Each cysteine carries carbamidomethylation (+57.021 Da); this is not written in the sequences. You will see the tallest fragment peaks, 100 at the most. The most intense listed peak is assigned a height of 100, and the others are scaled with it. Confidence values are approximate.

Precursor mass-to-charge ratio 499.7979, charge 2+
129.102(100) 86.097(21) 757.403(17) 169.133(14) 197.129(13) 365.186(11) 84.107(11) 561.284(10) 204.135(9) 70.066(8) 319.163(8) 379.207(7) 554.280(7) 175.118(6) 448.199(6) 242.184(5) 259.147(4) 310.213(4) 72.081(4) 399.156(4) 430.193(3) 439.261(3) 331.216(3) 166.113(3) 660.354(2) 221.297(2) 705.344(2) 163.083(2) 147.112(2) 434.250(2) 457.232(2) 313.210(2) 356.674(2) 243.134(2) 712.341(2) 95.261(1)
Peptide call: IKPVLEDGK (firm)
Modified residues: none
Chemical formula: C45H79N11O14
Precursor error: +0.5 ppm
Bonds covered: 7 of 8
Order taken from the database: I1-K2
Assigned peaks:
  70.066 imm(P)
  72.081 imm(V)
  86.097 imm(L/I)
  129.102 y1-H2O
  147.112 y1
  204.135 y2
  242.184 b2
  310.213 PVL internal
  319.163 y3
  379.207 y7²⁺
  430.193 y4-H2O
  434.250 y8-H2O²⁺
  448.199 y4
  554.280 PVLED internal
  561.284 y5
  660.354 y6
  757.403 y7

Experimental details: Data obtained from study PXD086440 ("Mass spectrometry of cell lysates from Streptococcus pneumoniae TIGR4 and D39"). The study's record names Streptococcus pneumoniae TIGR4 and Streptococcus pneumoniae D39. The peptides come from proteins digested with trypsin. The instrument was Q Exactive HF.